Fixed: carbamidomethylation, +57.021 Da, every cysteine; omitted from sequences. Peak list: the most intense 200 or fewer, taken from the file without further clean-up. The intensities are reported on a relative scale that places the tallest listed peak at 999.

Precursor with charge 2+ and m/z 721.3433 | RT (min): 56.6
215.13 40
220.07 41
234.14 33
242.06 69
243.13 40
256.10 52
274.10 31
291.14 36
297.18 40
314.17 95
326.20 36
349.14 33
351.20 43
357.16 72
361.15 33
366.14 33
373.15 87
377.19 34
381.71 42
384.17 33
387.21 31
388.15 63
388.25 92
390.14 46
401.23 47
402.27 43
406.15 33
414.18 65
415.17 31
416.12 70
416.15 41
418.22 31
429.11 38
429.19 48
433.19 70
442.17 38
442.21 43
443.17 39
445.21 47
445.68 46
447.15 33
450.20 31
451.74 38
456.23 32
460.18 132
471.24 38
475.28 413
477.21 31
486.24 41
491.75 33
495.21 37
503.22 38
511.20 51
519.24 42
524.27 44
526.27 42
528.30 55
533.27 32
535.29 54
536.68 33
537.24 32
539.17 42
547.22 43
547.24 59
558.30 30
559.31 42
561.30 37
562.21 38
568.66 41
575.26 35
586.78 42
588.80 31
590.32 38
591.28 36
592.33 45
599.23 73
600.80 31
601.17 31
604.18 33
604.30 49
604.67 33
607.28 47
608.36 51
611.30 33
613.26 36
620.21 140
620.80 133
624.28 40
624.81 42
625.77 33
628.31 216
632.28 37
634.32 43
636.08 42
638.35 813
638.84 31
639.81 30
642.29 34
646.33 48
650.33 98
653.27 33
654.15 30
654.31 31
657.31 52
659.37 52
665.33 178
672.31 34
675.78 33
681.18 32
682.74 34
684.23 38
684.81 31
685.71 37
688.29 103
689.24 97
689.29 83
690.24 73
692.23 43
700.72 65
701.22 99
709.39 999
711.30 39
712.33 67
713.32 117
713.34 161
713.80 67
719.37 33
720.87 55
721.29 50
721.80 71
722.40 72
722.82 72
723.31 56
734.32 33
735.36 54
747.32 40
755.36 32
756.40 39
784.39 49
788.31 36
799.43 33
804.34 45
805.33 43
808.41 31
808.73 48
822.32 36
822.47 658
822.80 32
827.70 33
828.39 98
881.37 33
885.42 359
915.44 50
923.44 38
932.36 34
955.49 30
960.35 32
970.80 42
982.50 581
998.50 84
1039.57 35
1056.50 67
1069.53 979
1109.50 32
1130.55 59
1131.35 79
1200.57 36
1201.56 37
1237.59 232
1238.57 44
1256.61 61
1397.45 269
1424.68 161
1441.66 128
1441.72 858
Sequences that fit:
1. GEWSCIAYSQLK - 90%
2. GEWSCLAYSQLK - 5%
Leucine and isoleucine cannot be told apart here.
PTMs: only the fixed ones
Elemental formula: C64H96N16O20S
Calculated mass: 1440.6708 Da
Mass error: +0.9 ppm
Observed mass: 1440.672 Da
Order not shown by the fragments: G1-E2, Q10-K12
Matched peaks for the leading candidate:
361.15 → int. SCI
373.15 → b3
388.25 → y3
442.17 → b4-H2O
460.18 → b4
475.28 → y4
491.75 → y8^2+
526.27 → y9-H2O^2+
620.21 → b5
628.31 → y10^2+
638.35 → y5
709.39 → y6
712.33 → precursor-H2O^2+
804.34 → b7
822.47 → y7
982.50 → y8
1069.53 → y9
1237.59 → y10-H2O
1238.57 → y10-NH3

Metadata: Digestion: trypsin. Source instrument: timsTOF Pro.